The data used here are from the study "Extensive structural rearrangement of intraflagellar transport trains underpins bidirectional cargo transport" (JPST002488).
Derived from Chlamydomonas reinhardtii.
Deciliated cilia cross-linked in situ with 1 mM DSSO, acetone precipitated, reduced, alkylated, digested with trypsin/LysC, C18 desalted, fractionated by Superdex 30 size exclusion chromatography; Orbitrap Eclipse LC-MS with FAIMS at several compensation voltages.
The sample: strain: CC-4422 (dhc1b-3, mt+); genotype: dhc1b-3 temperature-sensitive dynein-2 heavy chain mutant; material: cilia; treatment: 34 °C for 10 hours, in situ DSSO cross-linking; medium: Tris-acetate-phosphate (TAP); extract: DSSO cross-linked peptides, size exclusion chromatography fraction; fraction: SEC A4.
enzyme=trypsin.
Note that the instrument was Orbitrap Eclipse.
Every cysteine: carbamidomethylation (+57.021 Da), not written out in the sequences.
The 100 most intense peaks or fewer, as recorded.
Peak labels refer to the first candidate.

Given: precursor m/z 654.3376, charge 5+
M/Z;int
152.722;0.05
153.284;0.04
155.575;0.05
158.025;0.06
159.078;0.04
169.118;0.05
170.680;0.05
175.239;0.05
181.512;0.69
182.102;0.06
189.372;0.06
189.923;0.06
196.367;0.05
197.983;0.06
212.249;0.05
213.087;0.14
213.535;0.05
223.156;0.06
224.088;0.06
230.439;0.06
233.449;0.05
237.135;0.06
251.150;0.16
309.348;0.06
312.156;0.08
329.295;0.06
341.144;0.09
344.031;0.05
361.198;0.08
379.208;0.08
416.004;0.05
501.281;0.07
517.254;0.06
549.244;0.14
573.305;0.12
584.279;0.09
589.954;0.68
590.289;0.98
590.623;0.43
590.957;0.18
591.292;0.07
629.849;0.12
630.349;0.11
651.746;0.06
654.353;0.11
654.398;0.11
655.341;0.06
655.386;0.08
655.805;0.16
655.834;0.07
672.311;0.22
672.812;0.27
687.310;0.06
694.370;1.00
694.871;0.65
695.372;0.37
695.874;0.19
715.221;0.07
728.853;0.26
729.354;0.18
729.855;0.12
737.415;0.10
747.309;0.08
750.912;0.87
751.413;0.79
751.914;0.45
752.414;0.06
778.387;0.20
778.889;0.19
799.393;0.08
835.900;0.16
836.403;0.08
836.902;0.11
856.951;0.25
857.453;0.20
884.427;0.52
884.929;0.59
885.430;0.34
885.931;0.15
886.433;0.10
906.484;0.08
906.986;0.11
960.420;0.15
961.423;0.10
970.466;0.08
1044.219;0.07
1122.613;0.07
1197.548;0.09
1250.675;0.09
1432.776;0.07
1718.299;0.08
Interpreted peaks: y(4) = 517.254, y(6) +DD = 747.309, y(8) +NV = 960.420, y(9)++ +H = 549.244, y(11)++ +FV = 672.311, y(12)++ +L = 728.853, y(13)++ +V = 778.387, y(14)++ +D = 835.900, y(15)++ +P = 884.427, y(15)+++ = 589.954, b(2) +HL = 251.150, b(3) +Q = 379.208, b(10)++ = 573.305, b(11)++ +L = 629.849, b(12)++ +E = 694.370, b(13)++ +L = 750.912, b(15)++ +PD = 856.951, b(16)++ +V = 906.484, b(3)-H2O = 361.198, a(2) = 223.156, int(PD) = 213.087, int(VH) = 237.135, int(PDV) = 312.156, y(15)+++ iso1 = 590.289, y(15)+++ iso2 = 590.623, y(15)+++ iso3 = 590.957, b(11)++ iso1 = 630.349, y(11)++ iso1 = 672.812, b(12)++ iso1 = 694.871, b(12)++ iso2 = 695.372, b(12)++ iso3 = 695.874, y(12)++ iso1 = 729.354, y(12)++ iso2 = 729.855, b(13)++ iso1 = 751.413, b(13)++ iso2 = 751.914, b(13)++ iso3 = 752.414, y(13)++ iso1 = 778.889, y(14)++ iso1 = 836.403, y(14)++ iso2 = 836.902, b(15)++ iso1 = 857.453, y(15)++ iso1 = 884.929, y(15)++ iso2 = 885.430, y(15)++ iso3 = 885.931, b(16)++ iso1 = 906.986, y(8) iso1 = 961.423
Ranked matches:
- HLQPLLDRGDLELPDVLFVHNVDDNMPR (confident)
Modifications: none
Calculated mass: 3266.6506 Da
Error: +0.3 ppm
Explained intensity: 76%
Bond coverage: 14 of 27
Source protein: Glycosyl transferase CAP10 domain-containing protein (CHLRE_13g580950v5, A0A2K3D0D0)
Species: Chlamydomonas reinhardtii
Measured neutral mass: 3266.652 Da
Residues the ladder does not order: H1-L2, P4-D10, F18-V19, N21-V22, N25-R28